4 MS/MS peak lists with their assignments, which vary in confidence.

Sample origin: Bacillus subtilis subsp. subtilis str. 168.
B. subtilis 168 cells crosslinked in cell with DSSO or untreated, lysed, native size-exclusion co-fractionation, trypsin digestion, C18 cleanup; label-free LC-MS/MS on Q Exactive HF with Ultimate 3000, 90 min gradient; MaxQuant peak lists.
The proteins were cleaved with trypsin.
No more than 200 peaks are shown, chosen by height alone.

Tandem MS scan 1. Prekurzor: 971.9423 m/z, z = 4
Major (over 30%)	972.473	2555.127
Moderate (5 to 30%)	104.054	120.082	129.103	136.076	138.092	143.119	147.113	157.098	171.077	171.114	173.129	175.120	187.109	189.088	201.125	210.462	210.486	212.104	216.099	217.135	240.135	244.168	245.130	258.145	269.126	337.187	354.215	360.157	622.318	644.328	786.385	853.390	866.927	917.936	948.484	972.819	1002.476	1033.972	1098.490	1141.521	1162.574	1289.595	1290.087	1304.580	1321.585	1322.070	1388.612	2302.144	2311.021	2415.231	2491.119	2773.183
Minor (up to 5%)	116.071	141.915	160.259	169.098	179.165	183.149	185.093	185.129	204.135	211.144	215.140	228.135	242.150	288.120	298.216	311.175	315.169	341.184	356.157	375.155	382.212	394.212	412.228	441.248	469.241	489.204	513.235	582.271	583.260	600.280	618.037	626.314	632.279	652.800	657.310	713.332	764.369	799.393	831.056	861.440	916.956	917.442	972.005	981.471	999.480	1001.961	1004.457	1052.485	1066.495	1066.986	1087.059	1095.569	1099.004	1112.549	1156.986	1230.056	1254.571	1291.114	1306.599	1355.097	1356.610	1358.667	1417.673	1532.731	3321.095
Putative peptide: GLSTADVSPNGIMSPFDESM(+15.99)TSLNLYHN(-17.03)GIDFYHR (medium, 70%)
Assignments:
- y1, 175.120
- y4, 622.318
- y8, 1004.457
- y9, 1141.521
- y10, 1304.580
- y10++, 652.800
- y11, 1417.673
- y15++, 916.956
- y17++, 1033.972
- y18++, 1098.490
- y19, 2311.021
- y21, 2555.127
- y22++, 1321.585
- y23, 2773.183
- b2, 171.114
- b3, 258.145
- b7, 644.328
- b11, 999.480
- b12, 1112.549
- y18-CH4SO++, 1066.495
- y22-CH4SO++, 1289.595
- b3-H2O, 240.135
- b4-H2O, 341.184
- b7-H2O, 626.314
- b11-H2O, 981.471
- a2, 143.119
- internal SP-CO, 157.098
- internal VS-H2O, 169.098
- internal ST-H2O, 171.077
- internal LS-CO, 173.129
- internal SP, 185.093
- internal VS, 187.109
- internal ST, 189.088
- internal LS, 201.125
- internal PN, 212.104
- internal IM-CO, 217.135
- internal LN, 228.135
- internal IM, 245.130
- internal PNG, 269.126
- internal TAD, 288.120
- internal SLN, 315.169
- internal SPNG, 356.157
- internal PFD, 360.157
- internal STAD, 375.155
- internal PNGI, 382.212
- internal PNGIMS, 600.280
- imm M, 104.054
- imm F, 120.082
- imm Y, 136.076
- y22-CH4SO++ M+1, 1290.087

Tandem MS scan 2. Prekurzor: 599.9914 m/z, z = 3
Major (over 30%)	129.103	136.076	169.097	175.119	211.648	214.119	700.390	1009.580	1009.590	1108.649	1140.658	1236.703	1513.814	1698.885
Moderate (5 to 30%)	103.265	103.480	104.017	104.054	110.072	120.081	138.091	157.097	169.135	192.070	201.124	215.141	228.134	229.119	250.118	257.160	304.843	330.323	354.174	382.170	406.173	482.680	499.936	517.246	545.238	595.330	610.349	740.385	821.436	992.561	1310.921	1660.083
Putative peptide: VGGANYQVPVE(+14.02)VRPE(+14.02)R (very low, 35%); VGGANYQVPVE(+14.02)VR(+14.02)PER (very low, 25%); VGGANYQVPVEVR(+14.02)PE(+14.02)R (very low, 25%)
Assignments, assuming the first:
- y1, 175.119
- y8, 1009.580
- y9, 1108.649
- y10, 1236.703
- y11++, 700.390
- y12, 1513.814
- y14++, 821.436
- y15, 1698.885
- b2, 157.097
- b3, 214.119
- y8-NH3, 992.561
- y10-NH3++, 610.349
- b5-NH3, 382.170
- b6-NH3, 545.238
- a2, 129.103
- internal QV, 228.134
- internal NYQ, 406.173
- imm Y, 136.076

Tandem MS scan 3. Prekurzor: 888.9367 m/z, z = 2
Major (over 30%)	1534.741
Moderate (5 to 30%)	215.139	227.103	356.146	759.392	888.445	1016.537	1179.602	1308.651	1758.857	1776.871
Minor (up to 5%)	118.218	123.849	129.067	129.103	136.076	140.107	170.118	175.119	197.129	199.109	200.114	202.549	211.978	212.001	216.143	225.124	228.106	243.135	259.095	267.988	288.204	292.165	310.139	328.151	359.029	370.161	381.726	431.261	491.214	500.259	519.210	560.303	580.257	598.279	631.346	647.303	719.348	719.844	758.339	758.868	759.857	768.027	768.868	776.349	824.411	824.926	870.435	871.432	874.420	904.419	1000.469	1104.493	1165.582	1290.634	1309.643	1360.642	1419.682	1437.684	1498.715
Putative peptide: EIPEEYKEQAEE(+14.02)LR (fairly high, 85%)
Assignments:
- y1, 175.119
- y2, 288.204
- y3, 431.261
- y4, 560.303
- y5, 631.346
- y6, 759.392
- y8, 1016.537
- y9, 1179.602
- y10, 1308.651
- y11, 1437.684
- y11++, 719.348
- y12, 1534.741
- y13++, 824.411
- b2, 243.135
- b5, 598.279
- y7-H2O, 870.435
- y8-NH3++, 500.259
- y10-H2O, 1290.634
- y11-H2O, 1419.682
- y12-H2O++, 758.868
- b2-H2O, 225.124
- b5-H2O, 580.257
- b7-H2O, 871.432
- b8-H2O, 1000.469
- a2, 215.139
- parent, 1776.871
- internal PE-CO, 199.109
- internal PE, 227.103
- internal EE, 259.095
- internal YK, 292.165
- internal PEE, 356.146
- internal PEEY, 519.210
- internal PEEYK, 647.303
- internal PEEYKE, 776.349
- imm Y, 136.076
- internal PE-CO M+1, 200.114
- a2 M+1, 216.143
- internal PE M+1, 228.106
- y11++ M+1, 719.844
- y10 M+1, 1309.643

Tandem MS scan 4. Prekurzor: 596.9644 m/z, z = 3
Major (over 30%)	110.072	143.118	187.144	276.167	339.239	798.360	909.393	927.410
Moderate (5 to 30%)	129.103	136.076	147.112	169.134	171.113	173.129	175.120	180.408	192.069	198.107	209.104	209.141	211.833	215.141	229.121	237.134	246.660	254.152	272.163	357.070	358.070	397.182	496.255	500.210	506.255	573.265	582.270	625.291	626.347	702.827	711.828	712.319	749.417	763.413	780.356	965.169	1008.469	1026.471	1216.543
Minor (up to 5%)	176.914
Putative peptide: GITIST(-18.01)AHVEYETETR (low, 45%); GITIS(-18.01)TAHVEYETETR (very low, 25%); GIT(-18.01)ISTAHVEYETETR (very low, 15%)
Assignments, assuming the first:
- y1, 175.120
- y2, 276.167
- y4, 506.255
- y6, 798.360
- y7, 927.410
- y8, 1026.471
- y9++, 582.270
- y12++, 702.827
- b2, 171.113
- b3, 272.163
- b7, 626.347
- b8, 763.413
- b10++, 496.255
- y6-H2O, 780.356
- y7-H2O, 909.393
- y8-H2O, 1008.469
- y9-H2O++, 573.265
- y10-H2O, 1216.543
- b3-H2O, 254.152
- a2, 143.118
- internal IT-CO, 187.144
- internal AH, 209.104
- internal HV-CO, 209.141
- internal IT, 215.141
- internal VE, 229.121
- internal HV, 237.134
- imm H, 110.072
- imm Y, 136.076